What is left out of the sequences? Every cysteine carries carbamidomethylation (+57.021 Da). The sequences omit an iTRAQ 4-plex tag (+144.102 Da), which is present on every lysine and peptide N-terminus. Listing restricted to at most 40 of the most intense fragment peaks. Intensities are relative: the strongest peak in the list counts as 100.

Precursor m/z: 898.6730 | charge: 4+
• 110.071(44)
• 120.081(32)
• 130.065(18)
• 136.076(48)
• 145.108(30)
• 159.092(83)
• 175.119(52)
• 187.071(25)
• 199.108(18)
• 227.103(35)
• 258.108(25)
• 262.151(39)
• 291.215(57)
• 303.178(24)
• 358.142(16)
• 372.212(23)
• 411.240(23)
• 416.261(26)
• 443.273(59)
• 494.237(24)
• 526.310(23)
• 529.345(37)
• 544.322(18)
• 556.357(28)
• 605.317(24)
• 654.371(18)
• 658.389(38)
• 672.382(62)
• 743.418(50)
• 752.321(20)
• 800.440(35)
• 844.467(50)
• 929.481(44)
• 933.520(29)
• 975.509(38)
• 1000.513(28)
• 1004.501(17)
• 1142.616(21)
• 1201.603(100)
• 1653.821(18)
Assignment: VAQTQAGEAAGGWTGQESLSDSDPEMWELLQR
Conf.: 0.90
Elemental formula: C150[13C]3H235N42[15N]O55S | Calculated monoisotopic mass: 3590.6705 Da | Precursor error: -2.1 ppm | Bonds covered: 15 of 31 | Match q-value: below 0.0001 | Source protein: Serine hydroxymethyltransferase, mitochondrial (Shmt2, Q9CZN7) | Location: 31-62 | Species: Mus musculus | Measured neutral mass: 3590.663 Da
Peak identities:
| m/z | ion |
|---|---|
| 145.108 | cleaved tag |
| 159.092 | imm. W |
| 175.119 | y1 |
| 187.071 | int. GE |
| 199.108 | int. PE-CO |
| 227.103 | int. PE |
| 258.108 | int. QE |
| 303.178 | y2 |
| 358.142 | int. PEM |
| 416.261 | y3 |
| 443.273 | b3 |
| 526.310 | b4-H2O |
| 529.345 | y4 |
| 544.322 | b4 |
| 654.371 | b5-H2O |
| 658.389 | y5 |
| 672.382 | b5 |
| 743.418 | b6 |
| 800.440 | b7 |
| 844.467 | y6 |
| 929.481 | b8 |
| 975.509 | y7 |
| 1000.513 | b9 |
| 1201.603 | y9 |

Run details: Source organism: Mus musculus. Recorded for this sample: material: sperm; itraq mix: Cmtm4 knockout and wild type. The proteins underwent trypsin digestion. Data acquired on Q Exactive.